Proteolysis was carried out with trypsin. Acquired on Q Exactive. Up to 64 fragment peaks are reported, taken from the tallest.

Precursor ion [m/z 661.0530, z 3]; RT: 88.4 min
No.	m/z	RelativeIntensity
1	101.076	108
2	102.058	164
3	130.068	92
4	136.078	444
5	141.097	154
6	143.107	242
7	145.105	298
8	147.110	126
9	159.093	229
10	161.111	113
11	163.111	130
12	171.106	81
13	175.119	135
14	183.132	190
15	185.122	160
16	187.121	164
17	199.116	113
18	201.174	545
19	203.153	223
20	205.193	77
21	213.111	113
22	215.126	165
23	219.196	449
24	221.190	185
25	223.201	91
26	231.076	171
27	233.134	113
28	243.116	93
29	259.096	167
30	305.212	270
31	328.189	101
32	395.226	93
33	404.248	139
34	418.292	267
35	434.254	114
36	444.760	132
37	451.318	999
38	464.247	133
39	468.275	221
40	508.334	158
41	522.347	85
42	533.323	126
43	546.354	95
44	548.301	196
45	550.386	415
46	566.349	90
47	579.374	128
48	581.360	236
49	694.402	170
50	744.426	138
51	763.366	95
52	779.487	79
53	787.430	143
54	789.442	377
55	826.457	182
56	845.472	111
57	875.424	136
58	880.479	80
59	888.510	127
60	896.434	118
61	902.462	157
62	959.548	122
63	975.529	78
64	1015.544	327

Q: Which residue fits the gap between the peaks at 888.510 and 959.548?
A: The match is alanine (A): gap 71.038, residue mass 71.037.

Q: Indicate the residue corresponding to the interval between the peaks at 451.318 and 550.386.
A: They sit 99.068 apart, and that matches valine (V) (residue mass 99.068).

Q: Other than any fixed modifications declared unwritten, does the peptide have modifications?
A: Yes, this peptide has an iTRAQ 8-plex tag on the N-terminus and an iTRAQ 8-plex tag on K12.

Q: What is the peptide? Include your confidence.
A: {"[+304.2054]-ENLQVATEELVK[+304.2054]": "firm"}

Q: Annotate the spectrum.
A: intact tag = 305.212 | b1+ = 434.254 | y1+ = 451.318 | b2+ = 548.301 | y2+ = 550.386 | b4+ = 789.442 | b5+ = 888.510 | b6+ = 959.548

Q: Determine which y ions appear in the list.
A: y1 and y2.